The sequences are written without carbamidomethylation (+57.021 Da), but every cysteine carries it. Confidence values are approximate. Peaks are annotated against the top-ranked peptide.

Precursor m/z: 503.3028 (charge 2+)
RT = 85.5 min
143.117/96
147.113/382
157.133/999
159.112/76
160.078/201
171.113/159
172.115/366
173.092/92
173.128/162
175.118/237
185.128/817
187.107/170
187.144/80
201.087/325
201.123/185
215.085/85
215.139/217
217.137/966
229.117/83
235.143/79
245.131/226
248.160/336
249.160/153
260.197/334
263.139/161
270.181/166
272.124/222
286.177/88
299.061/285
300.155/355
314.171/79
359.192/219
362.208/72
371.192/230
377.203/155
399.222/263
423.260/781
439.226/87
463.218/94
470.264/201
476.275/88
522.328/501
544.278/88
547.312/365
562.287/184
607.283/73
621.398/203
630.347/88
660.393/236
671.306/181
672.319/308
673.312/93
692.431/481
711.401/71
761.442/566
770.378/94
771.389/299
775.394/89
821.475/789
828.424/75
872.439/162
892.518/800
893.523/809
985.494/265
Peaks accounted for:
147.113,y1
157.133,a2
185.128,b2
260.197,y2
270.181,int(AVV)
272.124,int(AEA)
286.177,a3
300.155,int(EAV)
314.171,b3
362.208,int(VVY)
371.192,int(AEAV)
399.222,int(EAVV)
423.260,y3
522.328,y4
621.398,y5
692.431,y6
821.475,y7
892.518,y8
893.523,y8 13C
Suggested sequence: IAEAVVYLK
Match confidence: 99%
Modifications: none | Elemental formula: C48H80N10O13 | Precursor mass error: +0.4 ppm | Backbone bonds with an ion: 8 of 8 | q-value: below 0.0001 | Taxon: Bdellovibrio bacteriovorus | Observed mass: 1004.591 Da | Residues whose order the peaks leave open: none

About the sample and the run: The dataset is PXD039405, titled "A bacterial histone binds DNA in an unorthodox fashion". Recorded for this sample: organism: Bdellovibrio bacteriovorus; material: cells; extract: whole cell extract; method: Q Exactive, HCD, 120 min gradient. The proteins underwent trypsin digestion. Ion dissociation was performed by HCD.